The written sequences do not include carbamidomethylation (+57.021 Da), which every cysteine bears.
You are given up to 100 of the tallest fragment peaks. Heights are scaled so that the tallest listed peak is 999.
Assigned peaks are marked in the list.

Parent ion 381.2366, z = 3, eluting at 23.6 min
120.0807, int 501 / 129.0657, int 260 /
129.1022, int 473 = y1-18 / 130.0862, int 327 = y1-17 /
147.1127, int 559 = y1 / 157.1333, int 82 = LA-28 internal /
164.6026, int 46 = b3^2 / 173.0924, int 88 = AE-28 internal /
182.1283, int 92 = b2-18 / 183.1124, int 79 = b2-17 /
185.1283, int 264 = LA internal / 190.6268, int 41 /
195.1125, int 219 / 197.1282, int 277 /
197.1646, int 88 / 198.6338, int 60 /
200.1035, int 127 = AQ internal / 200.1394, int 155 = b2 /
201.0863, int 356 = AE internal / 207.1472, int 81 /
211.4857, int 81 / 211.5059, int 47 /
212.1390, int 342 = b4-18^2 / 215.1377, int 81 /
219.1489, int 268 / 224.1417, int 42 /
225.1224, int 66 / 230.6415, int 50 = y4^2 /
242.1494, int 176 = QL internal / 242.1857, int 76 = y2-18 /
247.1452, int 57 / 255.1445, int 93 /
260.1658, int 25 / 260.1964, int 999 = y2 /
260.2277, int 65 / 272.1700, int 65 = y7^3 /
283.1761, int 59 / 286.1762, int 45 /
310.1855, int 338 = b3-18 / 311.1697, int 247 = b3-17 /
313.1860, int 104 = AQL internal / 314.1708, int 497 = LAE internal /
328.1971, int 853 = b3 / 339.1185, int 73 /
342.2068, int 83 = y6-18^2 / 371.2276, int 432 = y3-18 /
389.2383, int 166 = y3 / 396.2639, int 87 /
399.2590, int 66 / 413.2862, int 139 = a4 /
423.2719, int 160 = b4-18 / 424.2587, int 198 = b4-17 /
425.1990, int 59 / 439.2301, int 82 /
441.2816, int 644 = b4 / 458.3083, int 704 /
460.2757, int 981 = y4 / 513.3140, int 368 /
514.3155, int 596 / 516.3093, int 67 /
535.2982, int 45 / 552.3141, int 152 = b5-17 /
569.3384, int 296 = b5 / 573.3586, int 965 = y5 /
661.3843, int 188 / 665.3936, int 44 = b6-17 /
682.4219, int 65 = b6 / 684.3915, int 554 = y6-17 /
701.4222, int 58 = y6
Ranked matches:
* KAQLQLAEIK: very strong
Formula: C51H92N14O15 | Mass error: +1.1 ppm | Explained intensity: 70% | Bond coverage: 8 of 9 | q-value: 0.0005 | Order not shown by the fragments: K1-A2

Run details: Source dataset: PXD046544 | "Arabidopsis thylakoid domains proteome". Source organism: Arabidopsis thaliana. Sample details: strain: Col-0; genotype: wild type; material: thylakoid grana fraction. Proteins were cut into peptides with trypsin. Spectra were acquired by HCD fragmentation; the instrument was Q Exactive.